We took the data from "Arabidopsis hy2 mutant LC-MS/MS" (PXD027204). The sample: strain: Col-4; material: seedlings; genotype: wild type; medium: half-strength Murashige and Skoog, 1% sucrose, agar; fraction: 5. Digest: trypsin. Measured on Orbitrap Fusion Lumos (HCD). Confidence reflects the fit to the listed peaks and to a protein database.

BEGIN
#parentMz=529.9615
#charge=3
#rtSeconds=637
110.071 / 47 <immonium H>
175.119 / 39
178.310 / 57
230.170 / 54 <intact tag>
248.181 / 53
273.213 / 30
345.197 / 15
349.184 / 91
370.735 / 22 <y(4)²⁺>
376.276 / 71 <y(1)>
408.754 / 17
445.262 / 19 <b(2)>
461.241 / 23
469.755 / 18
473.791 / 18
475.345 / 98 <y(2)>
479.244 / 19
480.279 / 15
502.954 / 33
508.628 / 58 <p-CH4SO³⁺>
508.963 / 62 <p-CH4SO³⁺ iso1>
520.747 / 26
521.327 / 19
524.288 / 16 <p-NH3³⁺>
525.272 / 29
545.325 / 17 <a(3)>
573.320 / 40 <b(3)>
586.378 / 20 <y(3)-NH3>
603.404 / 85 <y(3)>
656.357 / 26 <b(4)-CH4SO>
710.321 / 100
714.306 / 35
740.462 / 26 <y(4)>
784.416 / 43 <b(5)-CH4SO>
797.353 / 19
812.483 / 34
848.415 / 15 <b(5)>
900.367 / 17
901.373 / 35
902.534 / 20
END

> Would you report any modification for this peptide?
Yes, namely a TMT 6/10/11-plex tag on the N-terminus, oxidation on M4 and a TMT 6/10/11-plex tag on K9.

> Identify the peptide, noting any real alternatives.
(tmt)-TNQM(ox)QHQVK(tmt) (0.99)
Probable second peptide in the scan: (tmt)-DSYDSSR (2+), giving y(1) (175.119); y(3) (349.184); b(4) (710.321); y(6) (714.306); b(5) (797.353)